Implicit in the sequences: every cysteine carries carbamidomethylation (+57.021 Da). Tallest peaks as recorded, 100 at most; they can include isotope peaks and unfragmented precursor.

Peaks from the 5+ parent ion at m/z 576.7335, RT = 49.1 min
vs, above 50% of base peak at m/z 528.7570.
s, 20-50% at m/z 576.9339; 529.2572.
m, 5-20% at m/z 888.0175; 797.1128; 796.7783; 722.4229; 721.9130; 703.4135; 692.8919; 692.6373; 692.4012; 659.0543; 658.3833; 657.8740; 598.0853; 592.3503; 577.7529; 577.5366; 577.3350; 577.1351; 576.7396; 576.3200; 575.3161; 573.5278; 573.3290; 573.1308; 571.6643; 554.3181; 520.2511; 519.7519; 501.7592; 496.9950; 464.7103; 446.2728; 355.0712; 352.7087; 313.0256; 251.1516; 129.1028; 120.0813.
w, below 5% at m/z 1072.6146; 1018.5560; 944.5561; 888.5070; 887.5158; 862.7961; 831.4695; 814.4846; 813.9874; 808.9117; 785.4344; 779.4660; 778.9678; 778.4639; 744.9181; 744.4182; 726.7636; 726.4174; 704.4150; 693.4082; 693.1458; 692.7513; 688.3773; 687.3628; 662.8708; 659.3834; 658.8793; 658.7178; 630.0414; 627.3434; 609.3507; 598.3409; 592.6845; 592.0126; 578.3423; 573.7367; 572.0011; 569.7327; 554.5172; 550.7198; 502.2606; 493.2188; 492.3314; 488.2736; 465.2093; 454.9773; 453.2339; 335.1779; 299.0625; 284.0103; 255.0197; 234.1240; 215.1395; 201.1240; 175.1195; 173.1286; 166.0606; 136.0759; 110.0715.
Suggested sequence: IHKLPDTTSIFALKEIQLQKEASLR (confidence 0.99)
Theoretical neutral mass: 2878.6280 Da
Error: +1.1 ppm
Taxon: Homo sapiens
Observed mass: 2878.631 Da
Fragment assignments:
120.08	F immonium
721.91	y12++
703.41	y6
592.35	y15+++ isotope
573.33	p-NH3^5
573.53	p-NH3^5 isotope
657.87	y11++
251.15	b2
352.71	b6++
692.40	y18+++
573.13	p-H2O^5
796.78	y21+++
797.11	y21+++ isotope
446.27	y4
814.48	y14++ isotope
944.56	y8
726.42	b19+++
175.12	y1
592.01	y15+++
492.33	b4
704.42	y6 isotope
813.99	y14++
831.47	y7
778.46	y13++
110.07	H immonium
778.97	y13++ isotope
592.68	y15+++ 2nd isotope
779.47	y13++ 2nd isotope
627.34	b11++
662.87	b12++
887.52	y15++
488.27	b9-H2O++
1072.61	y9

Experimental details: organism=Homo sapiens. Digestion was done with trypsin. Dissociation method: HCD.